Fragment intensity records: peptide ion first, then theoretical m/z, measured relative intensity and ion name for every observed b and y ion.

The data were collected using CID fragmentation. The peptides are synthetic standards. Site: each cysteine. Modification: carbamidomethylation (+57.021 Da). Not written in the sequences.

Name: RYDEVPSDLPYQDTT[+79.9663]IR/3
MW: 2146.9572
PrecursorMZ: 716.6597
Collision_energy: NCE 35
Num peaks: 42
235.11 3 y3++
282.62 5 b4++
285.64 3 y4++
288.20 10 y2+
332.16 2 b5++
343.15 2 y5++
380.68 3 b6++
407.18 3 y6++
424.20 4 b7++
435.20 3 b3+
469.22 10 y3+
481.71 15 b8++
488.71 20 y7++
537.24 100 y8++
538.26 77 b9++
564.24 4 b4+
570.26 18 y4+
586.78 21 b10++
593.78 14 y9++
651.29 13 y10++
663.31 70 b5+
668.31 26 b11++
685.29 40 y5+
694.81 16 y11++
732.34 13 b12++
743.33 37 y12++
760.36 2 b6+
789.86 8 b13++
792.87 4 y13++
813.35 7 y6+
840.38 10 b14++
847.39 9 b7+
857.39 2 y14++
930.89 2 b15++
962.42 40 b8+
976.41 14 y7+
987.43 28 b16++
996.44 1 y16++
1073.47 57 y8+
1075.51 73 b9+
1172.56 3 b10+
1335.62 2 b11+

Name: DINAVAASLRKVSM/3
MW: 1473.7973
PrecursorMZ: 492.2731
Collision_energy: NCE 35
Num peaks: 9
229.12 6 b2+
343.16 2 b3+
414.20 3 b4+
446.26 2 y8++
464.25 2 y4+
481.78 8 y9++
531.31 9 y10++
566.83 7 y11++
623.85 100 y12++

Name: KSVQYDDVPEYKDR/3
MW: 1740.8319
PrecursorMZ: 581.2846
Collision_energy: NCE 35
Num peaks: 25
175.12 4 y1+
290.15 3 y2+
291.16 5 y4++
315.20 2 b3+
355.68 1 y5++
404.20 71 y6++
418.24 6 y3+
443.26 2 b4+
453.74 83 y7++
511.25 8 y8++
516.75 2 b9++
568.76 5 y9++
606.32 2 b5+
650.30 7 y10++
710.35 12 y5+
714.33 16 y11++
721.35 7 b6+
763.86 7 y12++
784.37 15 b13++
807.40 100 y6+
836.38 64 b7+
906.47 1 y7+
935.45 26 b8+
1021.49 1 y8+
1161.54 3 b10+

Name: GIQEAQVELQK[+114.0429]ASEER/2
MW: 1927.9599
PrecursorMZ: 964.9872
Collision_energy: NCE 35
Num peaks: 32
299.17 3 b3+
304.16 16 y2+
428.21 6 b4+
433.20 11 y3+
499.25 13 b5+
520.24 47 y4+
537.78 2 y8++
591.27 56 y5+
627.31 9 b6+
651.84 3 y10++
669.85 2 b11++
715.87 2 y11++
726.38 25 b7+
751.38 5 y12++
815.91 6 y13++
833.41 60 y6+
855.42 19 b8+
879.93 8 y14++
936.48 6 y15++
968.50 7 b9+
1074.55 55 y8+
1096.56 17 b10+
1203.60 100 y9+
1302.66 50 y10+
1338.70 17 b11+
1409.74 17 b12+
1430.72 29 y11+
1496.77 7 b13+
1501.76 14 y12+
1625.81 8 b14+
1630.80 6 y13+
1754.86 6 b15+

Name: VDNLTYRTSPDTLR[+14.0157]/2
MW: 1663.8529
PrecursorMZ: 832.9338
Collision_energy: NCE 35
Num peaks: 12
329.15 1 b3+
403.27 23 y3+
615.35 3 y5+
668.86 2 y11++
702.38 3 y6+
725.89 100 y12++
803.43 7 y7+
862.44 2 b7+
1050.52 3 b9+
1262.60 33 b11+
1363.65 2 b12+
1476.73 6 b13+

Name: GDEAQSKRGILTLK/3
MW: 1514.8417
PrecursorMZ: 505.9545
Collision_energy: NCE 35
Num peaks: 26
147.11 4 y1+
173.06 13 b2+
260.20 4 y2+
302.10 5 b3+
358.66 3 b7++
361.24 5 y3+
373.14 7 b4+
400.77 9 y7++
436.71 17 b8++
465.23 8 b9++
474.33 16 y4+
501.19 3 b5+
521.77 5 b10++
572.36 51 y10++
578.31 15 b11++
587.41 9 y5+
588.23 4 b6+
607.88 73 y11++
628.83 16 b12++
644.43 15 y6+
672.40 100 y12++
685.38 27 b13++
716.32 7 b7+
729.92 4 y13++
800.54 3 y7+
872.42 1 b8+

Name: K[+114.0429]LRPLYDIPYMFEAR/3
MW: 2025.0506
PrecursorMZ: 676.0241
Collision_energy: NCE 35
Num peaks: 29
246.16 4 y2+
261.64 5 y4++
356.23 1 b2+
375.20 3 y3+
443.27 4 b6++
457.22 100 y7++
500.78 32 b7++
512.33 2 b3+
513.76 5 y8++
522.27 13 y4+
557.32 75 b8++
605.85 11 b9++
609.38 3 b4+
653.31 20 y5+
687.38 4 b10++
722.47 2 b5+
752.90 10 b11++
757.87 1 y12++
816.37 12 y6+
826.44 4 b12++
835.92 2 y13++
885.53 3 b6+
890.96 5 b13++
892.46 2 y14++
913.42 71 y7+
926.48 2 b14++
1000.56 13 b7+
1026.51 1 y8+
1113.64 34 b8+

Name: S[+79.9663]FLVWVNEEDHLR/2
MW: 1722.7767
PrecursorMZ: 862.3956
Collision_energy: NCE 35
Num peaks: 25
288.20 2 y2+
315.07 4 b2+
399.69 4 y6++
425.26 10 y3+
428.16 44 b3+
506.25 2 y8++
527.23 10 b4+
540.29 7 y4+
599.29 17 y9++
648.82 34 y10++
669.33 10 y5+
705.36 22 y11++
713.31 8 b5+
718.80 17 b11++
775.34 1 b12++
778.90 21 y12++
798.37 19 y6+
812.37 3 b6+
912.42 48 y7+
1011.49 41 y8+
1197.56 100 y9+
1296.63 19 y10+
1299.53 1 b10+
1436.59 2 b11+
1549.67 3 b12+

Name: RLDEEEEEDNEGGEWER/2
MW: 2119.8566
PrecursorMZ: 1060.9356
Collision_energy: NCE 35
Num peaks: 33
385.22 16 b3+
488.71 1 y8++
490.24 12 y3+
514.26 6 b4+
515.72 3 b8++
610.74 2 y10++
643.30 15 b5+
676.30 5 y5+
694.78 1 b11++
733.33 20 y6+
751.80 3 b13++
772.35 8 b6+
862.37 2 y7+
868.83 4 y14++
901.39 11 b7+
973.88 2 b16++
976.41 100 y8+
1030.43 16 b8+
1091.44 21 y9+
1145.46 80 b9+
1220.48 11 y10+
1259.50 2 b10+
1349.52 5 y11+
1388.54 20 b11+
1445.57 5 b12+
1478.57 6 y12+
1607.61 4 y13+
1631.63 16 b14+
1736.65 21 y14+
1817.71 1 b15+
1851.68 3 y15+
1946.75 10 b16+
1964.76 6 y16+

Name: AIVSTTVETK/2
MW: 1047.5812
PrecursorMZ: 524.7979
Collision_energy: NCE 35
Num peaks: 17
185.13 21 b2+
248.16 4 y2+
284.20 18 b3+
371.23 8 b4+
377.20 5 y3+
432.74 20 y8++
472.28 2 b5+
476.27 8 y4+
489.28 2 y9++
573.32 3 b6+
577.32 13 y5+
672.39 2 b7+
678.37 17 y6+
765.40 67 y7+
801.44 3 b8+
864.47 100 y8+
902.48 2 b9+

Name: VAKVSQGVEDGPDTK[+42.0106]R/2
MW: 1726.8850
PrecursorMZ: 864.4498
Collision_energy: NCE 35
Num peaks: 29
299.21 3 b3+
345.22 2 y2+
398.28 15 b4+
446.27 23 y3+
449.75 1 b9++
485.31 4 b5+
561.30 4 y4+
584.30 1 b12++
613.37 9 b6+
658.35 8 y5+
665.82 1 y12++
670.39 4 b7+
715.37 100 y6+
769.46 11 b8+
779.40 29 y14++
814.92 8 y15++
830.40 23 y7+
898.50 8 b9+
959.44 26 y8+
1013.53 67 b10+
1058.51 8 y9+
1070.55 3 b11+
1115.53 36 y10+
1243.59 5 y11+
1282.63 16 b13+
1330.62 48 y12+
1383.68 1 b14+
1429.69 16 y13+
1553.78 5 b15+